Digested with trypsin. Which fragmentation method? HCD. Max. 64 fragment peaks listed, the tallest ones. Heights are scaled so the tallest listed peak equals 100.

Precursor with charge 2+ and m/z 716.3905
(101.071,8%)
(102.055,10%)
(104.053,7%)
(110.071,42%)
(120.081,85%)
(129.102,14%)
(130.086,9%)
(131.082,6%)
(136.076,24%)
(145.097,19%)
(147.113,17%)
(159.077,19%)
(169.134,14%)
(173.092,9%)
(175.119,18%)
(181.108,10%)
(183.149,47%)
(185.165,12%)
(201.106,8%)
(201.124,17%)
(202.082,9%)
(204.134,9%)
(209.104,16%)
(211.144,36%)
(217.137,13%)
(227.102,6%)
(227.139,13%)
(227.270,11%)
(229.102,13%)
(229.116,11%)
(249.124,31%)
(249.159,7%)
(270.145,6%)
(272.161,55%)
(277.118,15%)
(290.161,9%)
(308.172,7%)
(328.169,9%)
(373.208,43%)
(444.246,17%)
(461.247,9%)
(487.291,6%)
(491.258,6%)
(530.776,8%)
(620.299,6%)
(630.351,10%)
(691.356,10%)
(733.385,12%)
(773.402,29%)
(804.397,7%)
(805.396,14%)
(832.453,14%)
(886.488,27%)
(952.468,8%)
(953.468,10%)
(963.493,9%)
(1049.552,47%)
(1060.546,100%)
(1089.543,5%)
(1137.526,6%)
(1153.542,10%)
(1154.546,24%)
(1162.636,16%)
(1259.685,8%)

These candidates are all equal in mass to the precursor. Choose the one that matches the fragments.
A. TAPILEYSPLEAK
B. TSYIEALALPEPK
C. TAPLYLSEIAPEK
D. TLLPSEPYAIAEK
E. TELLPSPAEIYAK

The answer is C. Matches (b and y ions) = 7 for A, 2 for B, 11 for C, 1 for D and 1 for E.

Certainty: 99%
Matched peaks: 102.055 -> immonium E, 129.102 -> y_1-H2O, 130.086 -> y_1-NH3, 136.076 -> immonium Y, 145.097 -> a_2, 147.113 -> y_1, 173.092 -> b_2, 270.145 -> b_3, 373.208 -> y_3, 444.246 -> y_4, 487.291 -> int PLYL, 630.351 -> y_11^2, 773.402 -> y_7, 886.488 -> y_8, 1049.552 -> y_9, 1162.636 -> y_10, 1259.685 -> y_11